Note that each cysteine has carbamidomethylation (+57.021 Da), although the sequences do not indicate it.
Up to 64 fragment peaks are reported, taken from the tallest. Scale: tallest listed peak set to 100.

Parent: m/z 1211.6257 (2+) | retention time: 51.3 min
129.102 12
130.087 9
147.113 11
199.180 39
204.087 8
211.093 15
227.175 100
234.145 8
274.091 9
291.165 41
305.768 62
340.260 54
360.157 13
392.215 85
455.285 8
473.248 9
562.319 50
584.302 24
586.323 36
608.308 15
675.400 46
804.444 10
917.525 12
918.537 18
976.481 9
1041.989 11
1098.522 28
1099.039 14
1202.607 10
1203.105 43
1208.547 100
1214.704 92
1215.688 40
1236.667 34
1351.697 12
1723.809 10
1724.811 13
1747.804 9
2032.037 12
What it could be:
1) ILLMDLNEEDPTVLELGITGSK, carrying a sodium ion in place of a proton (+21.982 Da) at an undetermined site | 90%
Protein match: Serum paraoxonase/arylesterase 1 (PON1, P27169) | Protein positions: 85-106
Peak labels:
227.175,b2+
1208.547,b10+
1214.704,y12+
392.215,y4+
340.260,b3+
562.319,y6+
675.400,y7+
1203.105,prec-NH3++
291.165,y3+
199.180,a2+
586.323,b5+
1098.522,y20++
1724.811,y16+ iso1
360.157,internal LMD
917.525,y9+
129.102,y1-H2O+
1351.697,y13+
1041.989,y19++
147.113,y1+
804.444,y8+
1202.607,prec-H2O++
1723.809,y16+
130.087,y1-NH3+
976.481,y18++
455.285,internal VLEL
234.145,y2+

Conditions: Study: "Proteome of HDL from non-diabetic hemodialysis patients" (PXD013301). Sampled organism(s): Homo sapiens. The enzyme used for digestion was trypsin. Measurements were performed with Q Exactive as the instrument.